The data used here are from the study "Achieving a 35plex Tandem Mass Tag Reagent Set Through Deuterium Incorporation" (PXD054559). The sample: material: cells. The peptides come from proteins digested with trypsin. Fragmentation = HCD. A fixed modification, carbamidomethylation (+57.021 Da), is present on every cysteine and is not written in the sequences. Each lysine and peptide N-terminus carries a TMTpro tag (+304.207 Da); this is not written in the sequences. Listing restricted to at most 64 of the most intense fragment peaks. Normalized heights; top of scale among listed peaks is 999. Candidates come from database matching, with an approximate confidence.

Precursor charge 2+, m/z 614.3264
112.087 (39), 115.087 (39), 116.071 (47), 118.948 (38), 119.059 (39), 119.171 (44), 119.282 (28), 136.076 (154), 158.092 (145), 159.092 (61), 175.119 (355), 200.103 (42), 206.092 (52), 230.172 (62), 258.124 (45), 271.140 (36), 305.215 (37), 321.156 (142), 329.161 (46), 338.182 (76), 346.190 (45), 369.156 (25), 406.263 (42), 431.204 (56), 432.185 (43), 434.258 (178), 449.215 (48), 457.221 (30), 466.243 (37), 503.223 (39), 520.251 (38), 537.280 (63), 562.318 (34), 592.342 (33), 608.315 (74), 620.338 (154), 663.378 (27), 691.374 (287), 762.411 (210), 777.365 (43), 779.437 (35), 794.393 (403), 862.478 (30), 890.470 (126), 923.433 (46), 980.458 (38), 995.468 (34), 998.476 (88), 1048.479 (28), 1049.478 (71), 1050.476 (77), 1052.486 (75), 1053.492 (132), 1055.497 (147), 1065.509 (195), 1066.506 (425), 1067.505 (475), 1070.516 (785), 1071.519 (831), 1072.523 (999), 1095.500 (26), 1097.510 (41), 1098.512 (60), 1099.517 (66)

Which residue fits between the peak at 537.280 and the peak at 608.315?
The spacing comes out at 71.035. That corresponds to alanine (A), residue mass 71.037.

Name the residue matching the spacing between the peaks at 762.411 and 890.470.
The gap is 128.059, which matches glutamine (Q), residue mass 128.059.

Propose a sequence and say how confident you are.
1. EWAAQYR (confident, 99%)

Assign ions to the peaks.
112.087 (immonium R-NH3) | 136.076 (immonium Y) | 158.092 (y1-NH3) | 159.092 (immonium W) | 175.119 (y1) | 271.140 (internal-AAQ) | 305.215 (intact tag) | 321.156 (y2-NH3) | 329.161 (internal-WAA) | 338.182 (y2) | 406.263 (a1) | 434.258 (b1) | 449.215 (y3-NH3) | 457.221 (internal-WAAQ) | 466.243 (y3) | 520.251 (y4-NH3) | 537.280 (y4) | 592.342 (a2) | 608.315 (y5) | 620.338 (b2) | 663.378 (a3) | 691.374 (b3) | 762.411 (b4) | 777.365 (y6-NH3) | 794.393 (y6) | 862.478 (a5) | 890.470 (b5)